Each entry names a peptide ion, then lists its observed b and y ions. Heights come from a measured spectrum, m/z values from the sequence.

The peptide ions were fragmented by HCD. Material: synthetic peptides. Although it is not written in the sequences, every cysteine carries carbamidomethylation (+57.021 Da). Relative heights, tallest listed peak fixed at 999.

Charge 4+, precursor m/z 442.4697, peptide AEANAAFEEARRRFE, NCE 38
-----
- 148.060, 30 "y1"
- 201.087, 999 "b2"
- 272.124, 49 "b3"
- 278.828, 42 "y6+++"
- 295.129, 80 "y2"
- 304.169, 36 "y4++"
- 321.842, 49 "y7+++"
- 364.856, 22 "y8+++"
- 382.220, 39 "y5++"
- 386.167, 37 "b4"
- 413.879, 166 "y9+++"
- 417.738, 447 "y6++"
- 437.558, 159 "y10+++"
- 451.230, 198 "y3"
- 457.204, 16 "b5"
- 461.237, 231 "y11+++"
- 482.260, 436 "y7++"
- 499.252, 117 "y12+++"
- 522.931, 80 "y13+++"
- 546.781, 304 "y8++"
- 607.331, 78 "y4"
- 620.315, 890 "y9++"
- 655.834, 846 "y10++"
- 691.352, 707 "y11++"
- 748.374, 344 "y12++"
- 783.892, 49 "y13++"
-----

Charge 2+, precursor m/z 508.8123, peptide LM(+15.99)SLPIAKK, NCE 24
-----
- 147.113, 94 "y1"
- 261.127, 260 "b2"
- 275.208, 52 "y2"
- 346.245, 62 "y3"
- 348.159, 124 "b3"
- 378.753, 10 "y7++"
- 452.270, 400 "y8++"
- 461.243, 79 "b4"
- 556.382, 423 "y5"
- 669.466, 89 "y6"
- 671.380, 25 "b6"
- 742.417, 32 "b7"
- 756.498, 999 "y7"
- 870.512, 28 "b8"
- 903.533, 73 "y8"
-----

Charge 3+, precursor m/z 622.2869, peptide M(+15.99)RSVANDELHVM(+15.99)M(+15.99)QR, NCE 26
-----
- 175.119, 75 "y1"
- 395.679, 55 "b7++"
- 417.191, 714 "y6++"
- 450.213, 51 "y3"
- 460.201, 162 "b8++"
- 473.733, 693 "y7++"
- 516.743, 53 "b9++"
- 538.255, 389 "y8++"
- 561.281, 45 "b5"
- 585.272, 999 "b10++"
- 597.248, 403 "y4"
- 634.806, 489 "b11++"
- 696.317, 542 "y5"
- 708.324, 67 "b12++"
- 790.351, 415 "b7"
- 833.376, 356 "y6"
- 845.871, 64 "b14++"
- 919.394, 710 "b8"
- 946.460, 60 "y7"
- 1032.478, 585 "b9"
-----

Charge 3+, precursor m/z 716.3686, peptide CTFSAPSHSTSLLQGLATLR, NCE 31
-----
- 175.119, 257 "y1"
- 262.086, 435 "b2"
- 389.251, 104 "y3"
- 409.154, 81 "b3"
- 460.288, 237 "y4"
- 573.372, 177 "y5"
- 630.393, 999 "y6"
- 698.899, 175 "y13++"
- 758.452, 876 "y7"
- 790.941, 712 "y15++"
- 826.460, 358 "y16++"
- 869.976, 377 "y17++"
- 871.536, 551 "y8"
- 943.510, 701 "y18++"
- 984.620, 80 "y9"
- 994.034, 83 "y19++"
- 1071.652, 217 "y10"
- 1172.700, 256 "y11"
- 1259.732, 333 "y12"
- 1389.647, 68 "b13"
-----

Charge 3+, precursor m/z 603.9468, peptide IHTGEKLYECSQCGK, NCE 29
-----
- 147.113, 226 "y1"
- 204.134, 120 "y2"
- 251.150, 647 "b2"
- 352.198, 93 "b3"
- 364.165, 174 "y3"
- 516.200, 57 "y8++"
- 536.277, 35 "b9++"
- 538.262, 44 "b5"
- 579.255, 136 "y5"
- 616.292, 33 "b10++"
- 636.789, 126 "y10++"
- 666.357, 38 "b6"
- 701.310, 38 "y11++"
- 723.838, 39 "b12++"
- 729.821, 195 "y12++"
- 739.286, 242 "y6"
- 780.345, 999 "y13++"
- 848.875, 115 "y14++"
- 868.329, 241 "y7"
- 1031.392, 302 "y8"
- 1144.476, 119 "y9"
- 1272.571, 27 "y10"
-----

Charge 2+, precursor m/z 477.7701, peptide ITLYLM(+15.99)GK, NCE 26
-----
- 147.113, 54 "y1"
- 204.134, 31 "y2"
- 215.139, 477 "b2"
- 328.223, 25 "b3"
- 351.170, 74 "y3"
- 370.704, 101 "y6++"
- 421.228, 54 "y7++"
- 464.254, 198 "y4"
- 627.317, 451 "y5"
- 740.401, 999 "y6"
- 841.449, 541 "y7"
-----